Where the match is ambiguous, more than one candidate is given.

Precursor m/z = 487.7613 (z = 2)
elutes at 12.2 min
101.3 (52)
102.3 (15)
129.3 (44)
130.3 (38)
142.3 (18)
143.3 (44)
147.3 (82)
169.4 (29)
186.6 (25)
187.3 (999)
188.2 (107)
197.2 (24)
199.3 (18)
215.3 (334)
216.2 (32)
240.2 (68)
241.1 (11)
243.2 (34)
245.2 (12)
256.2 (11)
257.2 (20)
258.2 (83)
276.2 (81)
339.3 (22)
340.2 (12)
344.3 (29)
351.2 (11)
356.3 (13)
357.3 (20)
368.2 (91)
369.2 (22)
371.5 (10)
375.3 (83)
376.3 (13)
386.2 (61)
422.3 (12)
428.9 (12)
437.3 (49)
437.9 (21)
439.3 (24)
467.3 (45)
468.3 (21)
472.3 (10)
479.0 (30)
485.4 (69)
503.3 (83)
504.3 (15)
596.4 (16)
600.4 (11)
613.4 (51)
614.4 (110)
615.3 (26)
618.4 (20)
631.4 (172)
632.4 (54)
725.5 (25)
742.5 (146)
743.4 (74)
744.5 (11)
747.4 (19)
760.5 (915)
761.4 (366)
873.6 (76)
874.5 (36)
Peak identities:
y1: 147.3
a2: 187.3
b2-H2O: 197.2
b2: 215.3
y2-H2O: 258.2
y2: 276.2
b3: 344.3
y3-H2O: 357.3
y3: 375.3
y3 M+1: 376.3
y7++: 437.3
b4: 472.3
parent-H2O++: 479.0
y4-H2O: 485.4
y4: 503.3
y4 M+1: 504.3
b5: 600.4
y5-H2O: 613.4
y5-NH3: 614.4
y5-NH3 M+1: 615.3
y5: 631.4
y5 M+1: 632.4
y6-H2O: 742.5
y6: 760.5
y6 M+1: 761.4
y7: 873.6
y7 M+1: 874.5
Possible sequences:
1. TLEQQVEK	0.99
PTMs: none
Elemental formula: C41H71N11O16
Theoretical neutral mass: 973.5080 Da
Precursor error: +0.0 ppm
Cleavages seen: 7 of 7
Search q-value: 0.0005
Protein match: DivIVA family protein (Ccel_2210, B8I4P8)
Neutral mass: 973.508 Da
Order not fixed by the main ion series: none

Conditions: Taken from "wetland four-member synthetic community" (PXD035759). Conditions of this sample: organism: Ruminiclostridium cellulolyticum + Desulfovibrio vulgaris + Methanospirillum hungatei + Methanosaeta concilii; strain: H10 + Hildenborough + JF-1 + GP6; material: cells (quad-culture cell pellet); medium: modified VM medium with 10 g/L cellulose. Proteolytic enzyme: trypsin. How were the spectra acquired? On LTQ Orbitrap Elite, using HCD. The fragment scans are low resolution (about ±0.5 m/z).